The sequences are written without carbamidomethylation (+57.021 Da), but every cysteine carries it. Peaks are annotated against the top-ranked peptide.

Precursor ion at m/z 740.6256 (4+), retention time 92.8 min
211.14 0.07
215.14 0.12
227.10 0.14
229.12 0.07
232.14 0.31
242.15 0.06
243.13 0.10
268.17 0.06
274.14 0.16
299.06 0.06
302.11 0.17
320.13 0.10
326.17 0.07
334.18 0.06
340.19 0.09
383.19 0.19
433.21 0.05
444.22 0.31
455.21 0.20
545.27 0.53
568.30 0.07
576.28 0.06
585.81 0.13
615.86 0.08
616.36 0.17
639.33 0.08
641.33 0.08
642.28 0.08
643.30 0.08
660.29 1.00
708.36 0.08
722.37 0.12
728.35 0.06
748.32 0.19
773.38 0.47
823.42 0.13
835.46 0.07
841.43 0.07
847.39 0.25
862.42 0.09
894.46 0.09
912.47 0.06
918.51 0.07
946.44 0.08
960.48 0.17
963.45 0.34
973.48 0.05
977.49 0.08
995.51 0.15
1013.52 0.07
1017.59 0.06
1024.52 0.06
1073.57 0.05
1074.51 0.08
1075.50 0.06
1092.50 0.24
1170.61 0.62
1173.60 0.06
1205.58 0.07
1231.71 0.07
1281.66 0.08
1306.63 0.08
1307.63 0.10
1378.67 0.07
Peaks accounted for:
| m/z | ion |
|---|---|
| 576.28 | y4 |
| 748.32 | y6 +GD |
| 847.39 | y7 +V |
| 960.48 | y8 +I |
| 1073.57 | y9 +L |
| 1170.61 | y10 +P |
| 585.81 | y10++ |
| 334.18 | b3 +GIY |
| 1281.66 | y11-NH3 |
| 641.33 | y11-NH3++ |
Possible peptides:
  GIYPAVDPLDSTSTMLQPLIVGDEHYK (prob. 0.90)
Elemental formula: C133H207N31O43S; Precursor mass error: +1.6 ppm; Share of listed intensity explained: 18%; Cleavages seen: 7 of 26; Source protein: ATP synthase subunit beta, chloroplastic (atpB, D1J7B4); Species: Ectocarpus siliculosus; Precursor neutral mass: 2958.473 Da; Residues whose order the peaks leave open: G1-Y3, P4-Q17, G22-D23, E24-K27

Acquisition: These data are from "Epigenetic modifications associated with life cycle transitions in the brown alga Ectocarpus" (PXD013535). Sample organism: Ectocarpus siliculosus. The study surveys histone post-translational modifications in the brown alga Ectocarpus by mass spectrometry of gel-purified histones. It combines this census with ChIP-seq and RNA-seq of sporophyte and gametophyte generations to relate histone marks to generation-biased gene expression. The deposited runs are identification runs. Sample conditions: strain: Ec32; material: histones from isolated nuclei; extract: acid-extracted histones, SDS-PAGE gel band, protease digest. The proteins underwent trypsin digestion. Acquisition details: instrument Q Exactive HF-X, fragmentation HCD.